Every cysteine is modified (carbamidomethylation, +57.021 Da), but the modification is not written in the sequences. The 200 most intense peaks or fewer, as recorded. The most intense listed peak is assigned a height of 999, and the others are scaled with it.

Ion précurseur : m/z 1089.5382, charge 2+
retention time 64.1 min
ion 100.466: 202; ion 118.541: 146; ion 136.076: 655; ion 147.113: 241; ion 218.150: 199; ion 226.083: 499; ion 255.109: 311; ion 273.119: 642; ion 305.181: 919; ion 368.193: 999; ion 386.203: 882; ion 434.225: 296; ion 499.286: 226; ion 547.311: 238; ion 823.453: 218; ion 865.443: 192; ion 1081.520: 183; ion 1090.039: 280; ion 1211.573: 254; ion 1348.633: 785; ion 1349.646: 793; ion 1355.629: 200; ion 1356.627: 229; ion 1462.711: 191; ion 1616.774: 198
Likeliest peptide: (carb)-AGTLIM(ox)ALHDASDYLLESAK, probable
Modifications: carbamylation on the N-terminus and oxidation on M6 | Molecular formula: C94H152N24O33S | From protein: Ceramide synthase 2 (Cers2, Q924Z4) | Residues: 231-250 | Precursor neutral mass: 2177.062 Da
Peak annotations:
m/z 147.113: y(1)
m/z 218.150: y(2)
m/z 305.181: y(3)
m/z 434.225: y(4)
m/z 547.311: y(5)
m/z 823.453: y(7)
m/z 1211.573: y(11)
m/z 1348.633: y(12)
m/z 273.119: b(3)
m/z 386.203: b(4)
m/z 499.286: b(5)
m/z 1355.629: b(13)
m/z 255.109: b(3)-H2O
m/z 368.193: b(4)-H2O
m/z 136.076: Imm-Y
m/z 1349.646: y(12) iso1
m/z 1356.627: b(13) iso1

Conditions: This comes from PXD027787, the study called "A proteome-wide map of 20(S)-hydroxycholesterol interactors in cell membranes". The sample under study is from Mus musculus. Sample conditions: strain: NIH3T3; material: cell lysate; extract: biotinylated 20(S)-hydroxycholesterol probe pulldown. Proteins were cut into peptides with trypsin. Spectra were acquired by HCD fragmentation.